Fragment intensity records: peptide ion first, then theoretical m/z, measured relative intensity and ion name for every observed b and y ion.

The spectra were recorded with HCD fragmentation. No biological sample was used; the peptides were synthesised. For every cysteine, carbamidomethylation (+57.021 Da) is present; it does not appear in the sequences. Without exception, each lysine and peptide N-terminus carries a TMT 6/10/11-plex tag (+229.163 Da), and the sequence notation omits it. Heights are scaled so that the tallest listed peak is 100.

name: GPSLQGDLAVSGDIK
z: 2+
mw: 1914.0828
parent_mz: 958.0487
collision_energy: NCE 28
mz: [287.192,376.276,471.276,489.360,584.361,604.387,661.408,712.419,748.440,769.441,814.956,847.509,884.468,918.546,997.552,1031.630,1068.589,1167.657,1203.678,1254.689,1331.737,1426.738,1539.822]
int: [15,49,10,100,23,5,10,21,33,5,8,15,51,15,13,33,15,15,10,5,5,26,5]
assignment: ["b1","y1","b3","y2","b4","y3","y4","b5","y5","b6","y14 2+","y6","b7","y7","b8","y8","b9","b10","y10","b11","y11","b13","b14"]

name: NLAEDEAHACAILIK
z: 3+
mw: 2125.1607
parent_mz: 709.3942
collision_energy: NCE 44
mz: [344.213,376.276,457.297,489.360,528.334,555.275,590.793,602.444,657.377,670.809,715.528,772.404,786.565,901.446,946.596,972.484,1017.633]
int: [34,69,34,37,29,14,9,27,26,4,9,100,7,82,6,67,3]
assignment: ["b1","y1","b2","y2","b3","b8 2+","b9 2+","y3","b4","b10 2+","y4","b5","y5","b6","y6","b7","y7"]

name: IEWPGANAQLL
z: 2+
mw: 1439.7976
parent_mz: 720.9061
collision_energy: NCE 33
mz: [132.102,245.186,343.254,472.297,658.376,783.436,812.450,883.488,997.530,1068.568,1196.626]
int: [8,25,14,26,100,4,32,47,23,27,23]
assignment: ["y1","y2","b1","b2","b3","y8","b5","b6","b7","b8","b9"]

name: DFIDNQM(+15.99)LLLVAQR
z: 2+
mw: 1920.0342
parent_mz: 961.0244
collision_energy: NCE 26
mz: [175.119,345.197,374.215,473.283,492.266,586.367,605.350,720.377,1201.672]
int: [25,50,38,12,25,12,25,100,38]
assignment: ["y1","b1","y3","y4","b2","y5","b3","b4","y10"]

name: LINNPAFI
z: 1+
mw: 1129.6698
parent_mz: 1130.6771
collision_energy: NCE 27
mz: [279.170,343.254,447.260,456.338,561.303,570.381,675.346,684.424,781.477,788.430,852.514,999.582]
int: [1,22,11,32,2,29,1,100,9,3,37,52]
assignment: ["y2","b1","y4","b2","y5","b3","y6","b4","b5","y7","b6","b7"]

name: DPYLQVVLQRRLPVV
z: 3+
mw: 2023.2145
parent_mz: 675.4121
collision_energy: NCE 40
mz: [118.086,217.155,314.207,345.197,427.292,434.280,442.250,490.822,540.356,583.393,589.890,605.313,653.919,710.462,718.397,791.993,799.472,840.520,846.456,867.552,945.524,980.636,1044.593,1079.705,1157.677,1178.773,1306.832]
int: [3,3,10,70,2,2,14,3,2,7,3,71,2,5,43,22,2,100,43,2,14,2,3,2,1,2,1]
assignment: ["y1","y2","y3","b1","y4","y7 2+","b2","y8 2+","y9 2+","y5","y10 2+","b3","y11 2+","y12 2+","b4","y13 2+","b11 2+","y14 2+","b5","y7","b6","y8","b7","y9","b8","y10","y11"]

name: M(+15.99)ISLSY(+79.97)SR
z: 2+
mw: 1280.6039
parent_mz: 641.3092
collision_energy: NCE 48
mz: [175.119,262.151,490.290,505.181,577.322,592.213,705.297,792.329,905.413]
int: [100,25,1,12,3,19,12,6,4]
assignment: ["y1","y2","b2","y3","b3","y4","y5","y6","y7"]

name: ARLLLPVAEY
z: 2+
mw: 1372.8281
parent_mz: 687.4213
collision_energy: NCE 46
mz: [182.081,301.207,398.784,447.310,457.308,496.845,532.363,570.393,578.282,683.477,796.561,893.613,992.682,1063.719]
int: [32,9,35,100,22,20,5,17,1,36,41,5,8,2]
assignment: ["y1","b1","b5 2+","b6 2+","b2","b7 2+","b8 2+","b3","y5","b4","b5","b6","b7","b8"]